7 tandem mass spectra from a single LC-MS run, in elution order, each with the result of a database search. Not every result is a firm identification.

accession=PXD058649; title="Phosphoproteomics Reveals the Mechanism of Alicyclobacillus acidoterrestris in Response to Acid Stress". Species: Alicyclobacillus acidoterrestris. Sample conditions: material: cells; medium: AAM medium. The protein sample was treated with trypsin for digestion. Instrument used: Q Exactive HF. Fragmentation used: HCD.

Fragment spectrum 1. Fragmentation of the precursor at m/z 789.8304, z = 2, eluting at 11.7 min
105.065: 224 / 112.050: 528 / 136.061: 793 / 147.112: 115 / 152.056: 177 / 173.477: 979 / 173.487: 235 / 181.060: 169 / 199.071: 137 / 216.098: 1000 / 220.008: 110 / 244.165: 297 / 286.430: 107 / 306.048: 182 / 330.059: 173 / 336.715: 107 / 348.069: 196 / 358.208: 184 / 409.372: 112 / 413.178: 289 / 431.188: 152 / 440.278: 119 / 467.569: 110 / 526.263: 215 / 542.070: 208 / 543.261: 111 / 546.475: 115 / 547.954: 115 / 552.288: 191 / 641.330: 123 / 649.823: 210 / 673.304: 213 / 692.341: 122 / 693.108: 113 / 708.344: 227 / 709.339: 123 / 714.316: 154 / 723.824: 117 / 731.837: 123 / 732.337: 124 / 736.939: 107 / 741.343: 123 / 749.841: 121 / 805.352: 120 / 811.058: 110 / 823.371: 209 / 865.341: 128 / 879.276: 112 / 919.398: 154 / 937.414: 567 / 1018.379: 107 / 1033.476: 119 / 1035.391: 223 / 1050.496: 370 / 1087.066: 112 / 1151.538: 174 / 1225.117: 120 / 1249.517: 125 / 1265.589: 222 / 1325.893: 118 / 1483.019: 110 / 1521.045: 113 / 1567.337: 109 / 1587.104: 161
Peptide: SQNTLNDSS(ph)GHNPK
Conf.: 55%
Not ruled out: SQNTLNDS(ph)SGHNPK, probability 45%
Same sequence; the site is what is uncertain.
Protein's organism: Alicyclobacillus acidoterrestris
Identified fragments (best match):
105.065: 224 "none" / 112.050: 528 "none" / 136.061: 793 "none" / 147.112: 115 "y1" / 152.056: 177 "none" / 173.477: 979 "none" / 173.487: 235 "none" / 181.060: 169 "none" / 199.071: 137 "b2-NH3" / 216.098: 1000 "b2" / 220.008: 110 "none" / 244.165: 297 "y2" / 286.430: 107 "none" / 306.048: 182 "none" / 330.059: 173 "none" / 336.715: 107 "none" / 348.069: 196 "none" / 358.208: 184 "y3" / 409.372: 112 "none" / 413.178: 289 "b4-H2O" / 431.188: 152 "b4" / 440.278: 119 "none" / 467.569: 110 "none" / 526.263: 215 "b5-H2O" / 542.070: 208 "none" / 543.261: 111 "none" / 546.475: 115 "none" / 547.954: 115 "none" / 552.288: 191 "y5" / 641.330: 123 "none" / 649.823: 210 "none" / 673.304: 213 "none" / 692.341: 122 "none" / 693.108: 113 "none" / 708.344: 227 "y7-H3PO4" / 709.339: 123 "none" / 714.316: 154 "none" / 723.824: 117 "none" / 731.837: 123 "none" / 732.337: 124 "none" / 736.939: 107 "none" / 741.343: 123 "none" / 749.841: 121 "none" / 805.352: 120 "none" / 811.058: 110 "none" / 823.371: 209 "y8-H3PO4" / 865.341: 128 "none" / 879.276: 112 "none" / 919.398: 154 "none" / 937.414: 567 "y9-H3PO4" / 1018.379: 107 "none" / 1033.476: 119 "none" / 1035.391: 223 "y9" / 1050.496: 370 "y10-H3PO4" / 1087.066: 112 "none" / 1151.538: 174 "y11-H3PO4" / 1225.117: 120 "none" / 1249.517: 125 "y11" / 1265.589: 222 "y12-H3PO4" / 1325.893: 118 "none" / 1483.019: 110 "none" / 1521.045: 113 "none" / 1567.337: 109 "none" / 1587.104: 161 "none"

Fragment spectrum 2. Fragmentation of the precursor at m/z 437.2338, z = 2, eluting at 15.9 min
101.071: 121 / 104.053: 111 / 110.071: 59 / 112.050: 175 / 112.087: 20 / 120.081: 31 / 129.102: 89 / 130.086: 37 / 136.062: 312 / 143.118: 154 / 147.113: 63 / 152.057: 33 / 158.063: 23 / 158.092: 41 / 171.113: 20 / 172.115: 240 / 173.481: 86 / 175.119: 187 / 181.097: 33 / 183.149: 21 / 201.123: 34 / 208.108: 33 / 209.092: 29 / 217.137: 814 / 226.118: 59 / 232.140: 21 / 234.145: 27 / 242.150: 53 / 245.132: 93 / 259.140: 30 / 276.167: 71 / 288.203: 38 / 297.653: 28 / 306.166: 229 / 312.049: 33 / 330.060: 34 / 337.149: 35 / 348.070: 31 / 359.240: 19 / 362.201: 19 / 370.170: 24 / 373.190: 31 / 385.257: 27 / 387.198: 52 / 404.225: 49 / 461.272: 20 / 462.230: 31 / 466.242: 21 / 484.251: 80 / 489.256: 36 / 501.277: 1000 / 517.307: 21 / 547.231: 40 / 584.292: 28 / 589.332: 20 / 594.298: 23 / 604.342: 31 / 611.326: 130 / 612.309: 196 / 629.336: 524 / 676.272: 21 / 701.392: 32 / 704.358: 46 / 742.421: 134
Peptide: MIQPQTR
Conf.: 99%
PTMs: none
Molecular formula: C36H64N12O11S
Bond coverage: 6 of 6
Protein's organism: Alicyclobacillus acidoterrestris
Identified fragments:
101.071: 121 "immonium Q" / 104.053: 111 "immonium M" / 110.071: 59 "none" / 112.050: 175 "none" / 112.087: 20 "immonium R-NH3" / 120.081: 31 "none" / 129.102: 89 "none" / 130.086: 37 "none" / 136.062: 312 "none" / 143.118: 154 "none" / 147.113: 63 "none" / 152.057: 33 "none" / 158.063: 23 "none" / 158.092: 41 "y1-NH3" / 171.113: 20 "none" / 172.115: 240 "none" / 173.481: 86 "none" / 175.119: 187 "y1" / 181.097: 33 "none" / 183.149: 21 "none" / 201.123: 34 "none" / 208.108: 33 "none" / 209.092: 29 "none" / 217.137: 814 "a2" / 226.118: 59 "internal QP" / 232.140: 21 "none" / 234.145: 27 "none" / 242.150: 53 "internal IQ" / 245.132: 93 "b2" / 259.140: 30 "y2-NH3" / 276.167: 71 "y2" / 288.203: 38 "none" / 297.653: 28 "none" / 306.166: 229 "y5-H2O²⁺" / 312.049: 33 "none" / 330.060: 34 "none" / 337.149: 35 "none" / 348.070: 31 "none" / 359.240: 19 "none" / 362.201: 19 "none" / 370.170: 24 "none" / 373.190: 31 "b3" / 385.257: 27 "none" / 387.198: 52 "y3-NH3" / 404.225: 49 "y3" / 461.272: 20 "none" / 462.230: 31 "none" / 466.242: 21 "none" / 484.251: 80 "y4-NH3" / 489.256: 36 "none" / 501.277: 1000 "y4" / 517.307: 21 "none" / 547.231: 40 "none" / 584.292: 28 "none" / 589.332: 20 "none" / 594.298: 23 "none" / 604.342: 31 "none" / 611.326: 130 "y5-H2O" / 612.309: 196 "y5-NH3" / 629.336: 524 "y5" / 676.272: 21 "none" / 701.392: 32 "none" / 704.358: 46 "none" / 742.421: 134 "y6"

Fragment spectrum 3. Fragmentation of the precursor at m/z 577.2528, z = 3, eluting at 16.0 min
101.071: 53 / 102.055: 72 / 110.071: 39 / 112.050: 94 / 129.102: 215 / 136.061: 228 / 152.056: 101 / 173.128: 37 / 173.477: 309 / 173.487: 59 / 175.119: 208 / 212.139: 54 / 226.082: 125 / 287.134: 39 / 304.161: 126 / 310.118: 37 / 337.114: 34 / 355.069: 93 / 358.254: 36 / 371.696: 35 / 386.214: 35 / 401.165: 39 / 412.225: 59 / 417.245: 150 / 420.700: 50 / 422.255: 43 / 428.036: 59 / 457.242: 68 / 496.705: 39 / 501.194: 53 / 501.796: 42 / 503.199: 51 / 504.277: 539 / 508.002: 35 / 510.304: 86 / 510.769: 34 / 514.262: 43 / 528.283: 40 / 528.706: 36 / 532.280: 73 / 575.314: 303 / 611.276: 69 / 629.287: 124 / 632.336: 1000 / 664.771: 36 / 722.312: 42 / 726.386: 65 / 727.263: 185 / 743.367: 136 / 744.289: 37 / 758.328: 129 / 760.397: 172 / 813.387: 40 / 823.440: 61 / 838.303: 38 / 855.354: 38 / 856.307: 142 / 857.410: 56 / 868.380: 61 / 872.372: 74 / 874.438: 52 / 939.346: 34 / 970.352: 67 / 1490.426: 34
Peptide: KT(ph)SGTGDENQGASLER
Conf.: 65%
Not ruled out: KTSGT(ph)GDENQGASLER, probability 15%; KTS(ph)GTGDENQGASLER, probability 15%
Same sequence; the site is what is uncertain.
Protein's organism: Alicyclobacillus acidoterrestris
Identified fragments (best match):
101.071: 53 "immonium Q" / 102.055: 72 "immonium E" / 110.071: 39 "none" / 112.050: 94 "none" / 129.102: 215 "none" / 136.061: 228 "none" / 152.056: 101 "none" / 173.128: 37 "none" / 173.477: 309 "none" / 173.487: 59 "none" / 175.119: 208 "y1" / 212.139: 54 "b2-H3PO4" / 226.082: 125 "none" / 287.134: 39 "y2-NH3" / 304.161: 126 "y2" / 310.118: 37 "b2" / 337.114: 34 "none" / 355.069: 93 "none" / 358.254: 36 "none" / 371.696: 35 "y7-H2O²⁺" / 386.214: 35 "none" / 401.165: 39 "none" / 412.225: 59 "none" / 417.245: 150 "y3" / 420.700: 50 "none" / 422.255: 43 "none" / 428.036: 59 "none" / 457.242: 68 "b5-H3PO4" / 496.705: 39 "none" / 501.194: 53 "none" / 501.796: 42 "none" / 503.199: 51 "none" / 504.277: 539 "y4" / 508.002: 35 "none" / 510.304: 86 "none" / 510.769: 34 "none" / 514.262: 43 "b6-H3PO4" / 528.283: 40 "none" / 528.706: 36 "none" / 532.280: 73 "none" / 575.314: 303 "y5" / 611.276: 69 "none" / 629.287: 124 "b7-H3PO4" / 632.336: 1000 "y6" / 664.771: 36 "none" / 722.312: 42 "none" / 726.386: 65 "none" / 727.263: 185 "b7" / 743.367: 136 "y7-NH3" / 744.289: 37 "none" / 758.328: 129 "b8-H3PO4" / 760.397: 172 "y7" / 813.387: 40 "none" / 823.440: 61 "none" / 838.303: 38 "b8-H2O" / 855.354: 38 "none" / 856.307: 142 "b8" / 857.410: 56 "y8-NH3" / 868.380: 61 "none" / 872.372: 74 "b9-H3PO4" / 874.438: 52 "y8" / 939.346: 34 "none" / 970.352: 67 "b9" / 1490.426: 34 "none"

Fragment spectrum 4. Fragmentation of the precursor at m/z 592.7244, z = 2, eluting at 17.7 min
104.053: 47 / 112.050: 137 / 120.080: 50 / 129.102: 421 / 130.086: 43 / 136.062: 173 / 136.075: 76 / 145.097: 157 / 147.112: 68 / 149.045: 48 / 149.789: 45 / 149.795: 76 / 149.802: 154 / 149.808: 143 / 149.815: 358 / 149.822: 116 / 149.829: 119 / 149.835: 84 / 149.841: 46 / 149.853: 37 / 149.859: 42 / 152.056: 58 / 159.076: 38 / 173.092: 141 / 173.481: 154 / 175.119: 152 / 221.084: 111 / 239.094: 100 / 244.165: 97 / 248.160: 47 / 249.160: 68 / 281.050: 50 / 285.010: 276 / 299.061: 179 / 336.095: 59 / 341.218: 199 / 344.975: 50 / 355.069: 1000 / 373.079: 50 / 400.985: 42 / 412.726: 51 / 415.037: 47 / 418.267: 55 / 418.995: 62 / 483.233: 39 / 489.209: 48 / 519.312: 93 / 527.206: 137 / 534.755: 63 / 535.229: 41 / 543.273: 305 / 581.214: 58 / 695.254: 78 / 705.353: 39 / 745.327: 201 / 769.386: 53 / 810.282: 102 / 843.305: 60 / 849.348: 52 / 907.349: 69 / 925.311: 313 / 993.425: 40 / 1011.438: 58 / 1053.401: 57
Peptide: MKDDNYY(ph)R
Conf.: 45%
Not ruled out: MKDDNY(ph)YR, probability 45%
Same sequence; the site is what is uncertain.
Protein's organism: Alicyclobacillus acidoterrestris
Identified fragments (best match):
104.053: 47 "immonium M" / 112.050: 137 "none" / 120.080: 50 "none" / 129.102: 421 "none" / 130.086: 43 "none" / 136.062: 173 "none" / 136.075: 76 "immonium Y" / 145.097: 157 "none" / 147.112: 68 "none" / 149.045: 48 "none" / 149.789: 45 "none" / 149.795: 76 "none" / 149.802: 154 "none" / 149.808: 143 "none" / 149.815: 358 "none" / 149.822: 116 "none" / 149.829: 119 "none" / 149.835: 84 "none" / 149.841: 46 "none" / 149.853: 37 "none" / 149.859: 42 "none" / 152.056: 58 "none" / 159.076: 38 "none" / 173.092: 141 "none" / 173.481: 154 "none" / 175.119: 152 "y1" / 221.084: 111 "none" / 239.094: 100 "none" / 244.165: 97 "none" / 248.160: 47 "none" / 249.160: 68 "none" / 281.050: 50 "none" / 285.010: 276 "none" / 299.061: 179 "none" / 336.095: 59 "none" / 341.218: 199 "none" / 344.975: 50 "none" / 355.069: 1000 "none" / 373.079: 50 "none" / 400.985: 42 "none" / 412.726: 51 "none" / 415.037: 47 "none" / 418.267: 55 "none" / 418.995: 62 "none" / 483.233: 39 "none" / 489.209: 48 "none" / 519.312: 93 "none" / 527.206: 137 "y7²⁺" / 534.755: 63 "none" / 535.229: 41 "none" / 543.273: 305 "none" / 581.214: 58 "y3" / 695.254: 78 "y4" / 705.353: 39 "none" / 745.327: 201 "none" / 769.386: 53 "none" / 810.282: 102 "y5" / 843.305: 60 "none" / 849.348: 52 "none" / 907.349: 69 "none" / 925.311: 313 "y6" / 993.425: 40 "none" / 1011.438: 58 "none" / 1053.401: 57 "y7"

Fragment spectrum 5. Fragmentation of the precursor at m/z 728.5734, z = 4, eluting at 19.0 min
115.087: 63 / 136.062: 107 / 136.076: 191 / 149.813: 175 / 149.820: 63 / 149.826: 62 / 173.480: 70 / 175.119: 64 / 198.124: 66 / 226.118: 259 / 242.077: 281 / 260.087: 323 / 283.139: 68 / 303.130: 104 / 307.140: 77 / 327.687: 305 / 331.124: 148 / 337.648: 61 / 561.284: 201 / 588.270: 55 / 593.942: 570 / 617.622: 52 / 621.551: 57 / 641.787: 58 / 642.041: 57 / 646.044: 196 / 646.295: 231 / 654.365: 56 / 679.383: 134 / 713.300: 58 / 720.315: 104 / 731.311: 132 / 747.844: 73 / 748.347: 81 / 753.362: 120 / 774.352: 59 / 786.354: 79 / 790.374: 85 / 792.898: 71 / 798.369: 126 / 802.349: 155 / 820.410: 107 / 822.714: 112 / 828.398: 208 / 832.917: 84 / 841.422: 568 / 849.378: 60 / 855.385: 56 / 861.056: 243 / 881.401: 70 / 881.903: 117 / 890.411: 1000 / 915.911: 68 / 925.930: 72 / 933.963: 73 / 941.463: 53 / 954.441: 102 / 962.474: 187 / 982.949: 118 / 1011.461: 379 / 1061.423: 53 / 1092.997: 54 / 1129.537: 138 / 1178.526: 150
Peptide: GSDAPQGGGYGGGAPSTSTNTNRS(ph)PRPER
Conf.: 75%
Not ruled out: GSDAPQGGGYGGGAPSTS(ph)TNTNRSPRPER, probability 10%; GSDAPQGGGYGGGAPSTST(ph)NTNRSPRPER, probability 5%
Same sequence; the site is what is uncertain.
Protein's organism: Alicyclobacillus acidoterrestris
Identified fragments (best match):
115.087: 63 "none" / 136.062: 107 "none" / 136.076: 191 "immonium Y" / 149.813: 175 "none" / 149.820: 63 "none" / 149.826: 62 "none" / 173.480: 70 "none" / 175.119: 64 "y1" / 198.124: 66 "internal PQ-CO" / 226.118: 259 "internal PQ" / 242.077: 281 "b3-H2O" / 260.087: 323 "b3" / 283.139: 68 "internal PQG" / 303.130: 104 "a4" / 307.140: 77 "none" / 327.687: 305 "y5²⁺" / 331.124: 148 "b4" / 337.648: 61 "none" / 561.284: 201 "none" / 588.270: 55 "y9-NH3²⁺" / 593.942: 570 "y15³⁺" / 617.622: 52 "y16³⁺" / 621.551: 57 "none" / 641.787: 58 "none" / 642.041: 57 "none" / 646.044: 196 "none" / 646.295: 231 "none" / 654.365: 56 "y5" / 679.383: 134 "none" / 713.300: 58 "none" / 720.315: 104 "none" / 731.311: 132 "none" / 747.844: 73 "y12²⁺" / 748.347: 81 "y12²⁺ isotope" / 753.362: 120 "none" / 774.352: 59 "none" / 786.354: 79 "none" / 790.374: 85 "none" / 792.898: 71 "y14-H3PO4²⁺" / 798.369: 126 "y13²⁺" / 802.349: 155 "none" / 820.410: 107 "none" / 822.714: 112 "none" / 828.398: 208 "none" / 832.917: 84 "none" / 841.422: 568 "y15-H3PO4²⁺" / 849.378: 60 "none" / 855.385: 56 "none" / 861.056: 243 "y25³⁺" / 881.401: 70 "y15-H2O²⁺" / 881.903: 117 "y15-NH3²⁺" / 890.411: 1000 "y15²⁺" / 915.911: 68 "none" / 925.930: 72 "y16²⁺" / 933.963: 73 "y18-H3PO4²⁺" / 941.463: 53 "none" / 954.441: 102 "y17²⁺" / 962.474: 187 "y19-H3PO4²⁺" / 982.949: 118 "y18²⁺" / 1011.461: 379 "y19²⁺" / 1061.423: 53 "b13" / 1092.997: 54 "y20²⁺" / 1129.537: 138 "y23-H3PO4²⁺" / 1178.526: 150 "y23²⁺"

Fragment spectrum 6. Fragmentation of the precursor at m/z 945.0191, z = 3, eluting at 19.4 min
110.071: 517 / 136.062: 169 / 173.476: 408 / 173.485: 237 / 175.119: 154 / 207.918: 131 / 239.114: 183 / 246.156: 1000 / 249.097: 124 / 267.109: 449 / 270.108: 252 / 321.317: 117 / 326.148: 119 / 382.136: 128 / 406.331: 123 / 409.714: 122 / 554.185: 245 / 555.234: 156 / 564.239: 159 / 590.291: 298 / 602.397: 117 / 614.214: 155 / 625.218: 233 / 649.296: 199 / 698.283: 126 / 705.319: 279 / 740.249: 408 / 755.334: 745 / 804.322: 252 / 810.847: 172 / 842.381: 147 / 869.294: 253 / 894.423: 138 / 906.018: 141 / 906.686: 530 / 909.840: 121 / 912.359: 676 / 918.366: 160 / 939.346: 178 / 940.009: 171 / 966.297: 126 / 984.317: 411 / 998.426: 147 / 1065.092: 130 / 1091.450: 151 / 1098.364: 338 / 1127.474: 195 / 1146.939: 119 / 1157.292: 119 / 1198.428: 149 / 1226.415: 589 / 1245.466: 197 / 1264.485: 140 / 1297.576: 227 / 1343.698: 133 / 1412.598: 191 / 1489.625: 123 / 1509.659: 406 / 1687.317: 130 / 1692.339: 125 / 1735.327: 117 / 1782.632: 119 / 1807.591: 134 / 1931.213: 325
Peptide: HEDGDADEDNQPDGLES(ph)SHDQTDAR
Conf.: 60%
Not ruled out: HEDGDADEDNQPDGLESS(ph)HDQTDAR, probability 35%
Same sequence; the site is what is uncertain.
Protein's organism: Alicyclobacillus acidoterrestris
Identified fragments (best match):
110.071: 517 "immonium H" / 136.062: 169 "none" / 173.476: 408 "none" / 173.485: 237 "none" / 175.119: 154 "y1" / 207.918: 131 "none" / 239.114: 183 "a2" / 246.156: 1000 "y2" / 249.097: 124 "b2-H2O" / 267.109: 449 "b2" / 270.108: 252 "internal PDG" / 321.317: 117 "none" / 326.148: 119 "none" / 382.136: 128 "b3" / 406.331: 123 "none" / 409.714: 122 "none" / 554.185: 245 "b5" / 555.234: 156 "none" / 564.239: 159 "y10-H3PO4²⁺" / 590.291: 298 "y5" / 602.397: 117 "none" / 614.214: 155 "none" / 625.218: 233 "b6" / 649.296: 199 "y12-H3PO4²⁺" / 698.283: 126 "y12²⁺" / 705.319: 279 "y6" / 740.249: 408 "b7" / 755.334: 745 "y14-H3PO4²⁺" / 804.322: 252 "y14²⁺" / 810.847: 172 "none" / 842.381: 147 "y7" / 869.294: 253 "b8" / 894.423: 138 "none" / 906.018: 141 "none" / 906.686: 530 "none" / 909.840: 121 "none" / 912.359: 676 "p-H3PO4³⁺" / 918.366: 160 "none" / 939.346: 178 "p-NH3³⁺" / 940.009: 171 "none" / 966.297: 126 "b9-H2O" / 984.317: 411 "b9" / 998.426: 147 "y9-H3PO4" / 1065.092: 130 "none" / 1091.450: 151 "y20-H3PO4²⁺" / 1098.364: 338 "b10" / 1127.474: 195 "y10-H3PO4" / 1146.939: 119 "none" / 1157.292: 119 "none" / 1198.428: 149 "a11" / 1226.415: 589 "b11" / 1245.466: 197 "b23-H3PO4²⁺" / 1264.485: 140 "none" / 1297.576: 227 "y12-H3PO4" / 1343.698: 133 "none" / 1412.598: 191 "y13-H3PO4" / 1489.625: 123 "none" / 1509.659: 406 "y14-H3PO4" / 1687.317: 130 "none" / 1692.339: 125 "none" / 1735.327: 117 "none" / 1782.632: 119 "none" / 1807.591: 134 "none" / 1931.213: 325 "none"

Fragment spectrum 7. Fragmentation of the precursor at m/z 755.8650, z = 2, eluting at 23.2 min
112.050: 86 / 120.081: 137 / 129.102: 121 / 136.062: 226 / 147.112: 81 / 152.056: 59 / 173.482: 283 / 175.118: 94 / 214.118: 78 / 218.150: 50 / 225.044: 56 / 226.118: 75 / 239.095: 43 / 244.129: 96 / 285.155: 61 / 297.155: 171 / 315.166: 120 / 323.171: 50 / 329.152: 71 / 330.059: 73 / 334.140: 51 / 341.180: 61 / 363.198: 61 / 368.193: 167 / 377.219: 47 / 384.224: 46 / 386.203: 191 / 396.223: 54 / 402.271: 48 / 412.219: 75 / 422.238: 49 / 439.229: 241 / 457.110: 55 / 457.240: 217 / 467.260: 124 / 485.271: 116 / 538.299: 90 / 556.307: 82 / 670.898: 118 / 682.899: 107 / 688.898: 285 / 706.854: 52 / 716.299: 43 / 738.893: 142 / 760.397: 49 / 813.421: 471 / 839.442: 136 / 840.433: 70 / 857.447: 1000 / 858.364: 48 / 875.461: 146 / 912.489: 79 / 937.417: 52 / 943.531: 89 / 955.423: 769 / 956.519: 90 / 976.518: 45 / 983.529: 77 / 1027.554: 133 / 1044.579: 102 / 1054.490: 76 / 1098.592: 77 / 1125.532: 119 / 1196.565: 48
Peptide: AAATAAVPAAATT(ph)TSR
Conf.: 55%
Not ruled out: AAATAAVPAAAT(ph)TTSR, probability 35%; AAATAAVPAAATTTS(ph)R, probability 5%
Same sequence; the site is what is uncertain.
Protein's organism: Alicyclobacillus acidoterrestris
Identified fragments (best match):
112.050: 86 "none" / 120.081: 137 "none" / 129.102: 121 "none" / 136.062: 226 "none" / 147.112: 81 "none" / 152.056: 59 "none" / 173.482: 283 "none" / 175.118: 94 "y1" / 214.118: 78 "b3" / 218.150: 50 "none" / 225.044: 56 "none" / 226.118: 75 "internal AAT-H2O" / 239.095: 43 "none" / 244.129: 96 "internal AAT" / 285.155: 61 "none" / 297.155: 171 "b4-H2O" / 315.166: 120 "b4" / 323.171: 50 "none" / 329.152: 71 "none" / 330.059: 73 "none" / 334.140: 51 "none" / 341.180: 61 "none" / 363.198: 61 "y3" / 368.193: 167 "b5-H2O" / 377.219: 47 "none" / 384.224: 46 "none" / 386.203: 191 "b5" / 396.223: 54 "none" / 402.271: 48 "none" / 412.219: 75 "internal PAAAT" / 422.238: 49 "none" / 439.229: 241 "b6-H2O" / 457.110: 55 "none" / 457.240: 217 "b6" / 467.260: 124 "none" / 485.271: 116 "none" / 538.299: 90 "b7-H2O" / 556.307: 82 "b7" / 670.898: 118 "none" / 682.899: 107 "none" / 688.898: 285 "none" / 706.854: 52 "none" / 716.299: 43 "y6" / 738.893: 142 "none" / 760.397: 49 "y8-H3PO4" / 813.421: 471 "none" / 839.442: 136 "none" / 840.433: 70 "none" / 857.447: 1000 "y9-H3PO4" / 858.364: 48 "y8" / 875.461: 146 "none" / 912.489: 79 "none" / 937.417: 52 "y9-H2O" / 943.531: 89 "none" / 955.423: 769 "y9" / 956.519: 90 "y10-H3PO4" / 976.518: 45 "none" / 983.529: 77 "none" / 1027.554: 133 "y11-H3PO4" / 1044.579: 102 "none" / 1054.490: 76 "y10" / 1098.592: 77 "y12-H3PO4" / 1125.532: 119 "y11" / 1196.565: 48 "y12"